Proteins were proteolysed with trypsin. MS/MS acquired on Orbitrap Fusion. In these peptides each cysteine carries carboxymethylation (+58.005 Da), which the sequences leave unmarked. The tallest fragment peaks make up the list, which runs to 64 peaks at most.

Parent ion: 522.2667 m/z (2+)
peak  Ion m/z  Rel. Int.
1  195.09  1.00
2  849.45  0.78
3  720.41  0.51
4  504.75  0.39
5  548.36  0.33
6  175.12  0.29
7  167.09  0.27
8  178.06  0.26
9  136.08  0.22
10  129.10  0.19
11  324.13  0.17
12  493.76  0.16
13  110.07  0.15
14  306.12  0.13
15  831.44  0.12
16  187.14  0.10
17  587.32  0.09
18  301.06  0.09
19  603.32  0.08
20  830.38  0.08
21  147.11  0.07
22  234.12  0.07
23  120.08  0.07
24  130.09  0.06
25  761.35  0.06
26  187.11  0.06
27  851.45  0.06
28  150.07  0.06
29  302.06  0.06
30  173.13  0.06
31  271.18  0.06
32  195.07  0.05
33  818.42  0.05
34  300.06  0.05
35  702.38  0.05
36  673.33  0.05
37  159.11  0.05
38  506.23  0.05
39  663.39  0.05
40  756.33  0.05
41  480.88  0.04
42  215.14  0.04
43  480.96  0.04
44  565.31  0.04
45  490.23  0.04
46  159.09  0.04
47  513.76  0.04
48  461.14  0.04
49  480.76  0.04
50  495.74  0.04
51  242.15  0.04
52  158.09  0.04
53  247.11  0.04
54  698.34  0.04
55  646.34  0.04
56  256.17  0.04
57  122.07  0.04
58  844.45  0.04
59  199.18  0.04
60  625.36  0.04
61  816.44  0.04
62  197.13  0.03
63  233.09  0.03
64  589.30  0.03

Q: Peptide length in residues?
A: Length: 9 residues.

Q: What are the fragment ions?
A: 110.07 imm. H | 120.08 imm. F | 158.09 y1-NH3 | 167.09 a2 | 175.12 y1 | 195.09 b2 | 271.18 y2-NH3 | 306.12 b3-H2O | 324.13 b3 | 493.76 y8^2 | 513.76 prec-NH3^2 | 548.36 y4 | 663.39 y5 | 720.41 y6 | 756.33 b7 | 831.44 y7-H2O | 849.45 y7

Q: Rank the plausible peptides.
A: GHEGDFLIR [confident]

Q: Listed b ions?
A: b2, b3 and b7.